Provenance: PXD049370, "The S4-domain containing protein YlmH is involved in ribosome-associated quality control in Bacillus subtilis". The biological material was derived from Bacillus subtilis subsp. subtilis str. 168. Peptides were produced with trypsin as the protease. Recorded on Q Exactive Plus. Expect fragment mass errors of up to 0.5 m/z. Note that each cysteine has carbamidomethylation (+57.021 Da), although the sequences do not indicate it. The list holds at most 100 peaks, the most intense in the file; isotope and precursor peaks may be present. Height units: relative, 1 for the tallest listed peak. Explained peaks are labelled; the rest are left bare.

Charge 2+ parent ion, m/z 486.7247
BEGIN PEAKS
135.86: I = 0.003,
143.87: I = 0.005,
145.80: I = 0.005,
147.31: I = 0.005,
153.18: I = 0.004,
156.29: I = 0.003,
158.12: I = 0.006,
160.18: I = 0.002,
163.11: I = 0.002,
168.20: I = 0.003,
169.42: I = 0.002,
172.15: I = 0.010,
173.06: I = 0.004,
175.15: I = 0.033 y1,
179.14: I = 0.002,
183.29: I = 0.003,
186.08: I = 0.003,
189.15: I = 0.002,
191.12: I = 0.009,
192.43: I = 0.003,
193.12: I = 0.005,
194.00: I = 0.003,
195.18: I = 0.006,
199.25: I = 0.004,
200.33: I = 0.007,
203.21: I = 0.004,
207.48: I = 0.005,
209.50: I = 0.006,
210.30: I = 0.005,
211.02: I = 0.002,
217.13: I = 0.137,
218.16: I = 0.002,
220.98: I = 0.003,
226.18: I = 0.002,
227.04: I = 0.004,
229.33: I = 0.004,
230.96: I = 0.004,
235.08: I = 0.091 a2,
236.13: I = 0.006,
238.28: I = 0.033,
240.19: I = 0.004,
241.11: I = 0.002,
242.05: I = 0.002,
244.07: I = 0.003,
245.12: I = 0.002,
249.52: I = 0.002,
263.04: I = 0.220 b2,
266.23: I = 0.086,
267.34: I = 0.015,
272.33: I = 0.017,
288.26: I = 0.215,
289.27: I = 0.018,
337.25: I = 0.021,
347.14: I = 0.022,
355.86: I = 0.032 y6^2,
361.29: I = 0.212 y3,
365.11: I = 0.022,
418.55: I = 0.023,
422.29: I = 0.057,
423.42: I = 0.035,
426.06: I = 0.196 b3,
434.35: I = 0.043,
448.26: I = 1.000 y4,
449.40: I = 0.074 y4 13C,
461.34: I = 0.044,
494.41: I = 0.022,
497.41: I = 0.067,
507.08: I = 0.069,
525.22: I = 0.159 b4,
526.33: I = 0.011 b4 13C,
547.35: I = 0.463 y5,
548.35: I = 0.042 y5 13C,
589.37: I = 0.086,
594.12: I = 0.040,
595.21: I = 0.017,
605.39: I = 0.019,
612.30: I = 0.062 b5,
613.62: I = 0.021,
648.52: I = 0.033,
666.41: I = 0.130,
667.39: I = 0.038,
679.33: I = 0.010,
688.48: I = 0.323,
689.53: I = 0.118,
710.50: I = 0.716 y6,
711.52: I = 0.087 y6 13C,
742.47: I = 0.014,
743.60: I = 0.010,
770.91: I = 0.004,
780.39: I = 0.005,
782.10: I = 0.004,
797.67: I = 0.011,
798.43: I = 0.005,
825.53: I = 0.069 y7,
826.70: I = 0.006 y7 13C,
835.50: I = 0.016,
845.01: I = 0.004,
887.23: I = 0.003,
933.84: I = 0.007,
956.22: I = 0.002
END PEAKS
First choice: FDYVSGER
Match confidence: 99%
Formula: C43H61N11O15
Precursor mass error: -0.0 ppm
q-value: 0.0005
Organism: Bacillus subtilis